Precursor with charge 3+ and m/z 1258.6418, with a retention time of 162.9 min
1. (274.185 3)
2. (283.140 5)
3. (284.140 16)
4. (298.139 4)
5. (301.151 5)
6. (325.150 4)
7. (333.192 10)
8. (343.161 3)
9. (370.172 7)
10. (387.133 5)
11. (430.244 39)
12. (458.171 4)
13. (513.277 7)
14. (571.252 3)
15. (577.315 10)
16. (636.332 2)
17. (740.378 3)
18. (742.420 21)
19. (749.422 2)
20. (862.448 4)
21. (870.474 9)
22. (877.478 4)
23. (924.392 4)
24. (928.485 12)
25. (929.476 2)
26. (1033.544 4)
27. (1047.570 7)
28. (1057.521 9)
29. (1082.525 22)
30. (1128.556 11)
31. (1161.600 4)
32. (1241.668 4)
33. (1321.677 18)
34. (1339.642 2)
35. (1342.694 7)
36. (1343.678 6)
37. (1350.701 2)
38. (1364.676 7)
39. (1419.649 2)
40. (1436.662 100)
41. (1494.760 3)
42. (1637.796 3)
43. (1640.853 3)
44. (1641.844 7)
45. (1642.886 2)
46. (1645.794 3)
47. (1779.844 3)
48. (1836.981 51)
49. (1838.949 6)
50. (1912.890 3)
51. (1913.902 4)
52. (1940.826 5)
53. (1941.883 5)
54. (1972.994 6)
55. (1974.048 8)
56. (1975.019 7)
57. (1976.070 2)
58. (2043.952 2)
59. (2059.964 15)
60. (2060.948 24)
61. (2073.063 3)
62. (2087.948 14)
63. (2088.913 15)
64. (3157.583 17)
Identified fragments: y7 742.420; y9 928.485; y10 1057.521; y11 1128.556; y12 1241.668; y13 1342.694; y16 1640.853; y17(2+) 870.474; y18 1836.981; y19 1974.048; y31 3157.583; b3 301.151; b3-H2O 283.140; b4-H2O 370.172; b15-H2O 1436.662; int. EPA 298.139; y16 iso1 1641.844
Leading candidate: NSVSIDGIDSSGPPQFVVHPVGQLTIAEGEPANITAR picked at isotope +1
Probability: 0.60
Could also be: NSVSIDGIDSSGPPQ[+0.9840]FVVHPVGQLTIAEGEPANITAR (prob. 0.20)
A deamidated peptide is hard to tell from a heavier isotope of the unmodified one.
Precursor neutral mass: 3772.904 Da (M+1 peak)

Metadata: Organism(s): Schistosoma mansoni. Sample details: material: male posterior third (back end); time: adult, 45 days after mouse infection; sex: male. Cleavage enzyme: trypsin.